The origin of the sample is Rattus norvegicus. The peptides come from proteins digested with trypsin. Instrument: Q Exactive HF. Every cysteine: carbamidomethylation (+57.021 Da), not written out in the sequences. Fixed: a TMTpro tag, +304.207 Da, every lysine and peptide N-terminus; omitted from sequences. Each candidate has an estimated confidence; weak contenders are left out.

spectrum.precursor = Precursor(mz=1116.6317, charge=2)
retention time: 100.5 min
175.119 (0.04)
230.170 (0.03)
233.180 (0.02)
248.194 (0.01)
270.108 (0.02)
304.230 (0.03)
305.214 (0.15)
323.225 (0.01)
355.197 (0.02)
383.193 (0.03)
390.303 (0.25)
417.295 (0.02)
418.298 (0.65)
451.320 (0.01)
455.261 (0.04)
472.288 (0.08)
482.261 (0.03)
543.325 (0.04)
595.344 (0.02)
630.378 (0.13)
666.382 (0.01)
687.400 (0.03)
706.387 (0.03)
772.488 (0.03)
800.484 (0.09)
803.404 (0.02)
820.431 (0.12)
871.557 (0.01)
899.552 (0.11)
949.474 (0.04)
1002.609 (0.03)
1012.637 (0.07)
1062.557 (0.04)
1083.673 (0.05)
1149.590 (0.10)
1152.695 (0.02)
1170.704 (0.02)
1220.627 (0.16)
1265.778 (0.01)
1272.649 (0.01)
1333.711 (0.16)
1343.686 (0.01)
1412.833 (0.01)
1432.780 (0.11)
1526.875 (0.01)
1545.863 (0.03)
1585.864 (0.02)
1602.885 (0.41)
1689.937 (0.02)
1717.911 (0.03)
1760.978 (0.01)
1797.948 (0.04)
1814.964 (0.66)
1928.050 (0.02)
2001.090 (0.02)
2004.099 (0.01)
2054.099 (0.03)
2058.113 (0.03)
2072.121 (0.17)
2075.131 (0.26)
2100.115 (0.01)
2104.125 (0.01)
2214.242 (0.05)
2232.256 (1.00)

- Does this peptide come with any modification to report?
  Yes (deamidation on N3).

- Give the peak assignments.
  175.119: y1
270.108: internal PN[+0.9840]G
305.214: tag ion
383.193: internal PN[+0.9840]GL
390.303: a1
418.298: b1
455.261: y4-17
472.288: y4
482.261: internal PN[+0.9840]GLV
543.325: y5
595.344: internal PN[+0.9840]GLVI
630.378: b3
687.400: b4
706.387: y6
772.488: a5
800.484: b5
803.404: y7-17
820.431: y7
871.557: a6
899.552: b6
949.474: y8
1012.637: b7
1062.557: y9
1083.673: b8
1149.590: y10
1152.695: b9-18
1170.704: b9
1220.627: y11
1265.778: b10-18
1333.711: y12
1412.833: b11
1432.780: y13
1526.875: b12
1545.863: y14
1585.864: y15-17
1602.885: y15
1689.937: b13
1717.911: y16
1760.978: b14
1797.948: y17-17
1814.964: y17
2232.256: parent

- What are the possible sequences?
  - LPN[+0.9840]GLVIASLENYAPLSR 99%

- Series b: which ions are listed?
  b1, b3, b4, b5, b6, b7, b8, b9, b11, b12, b13 and b14.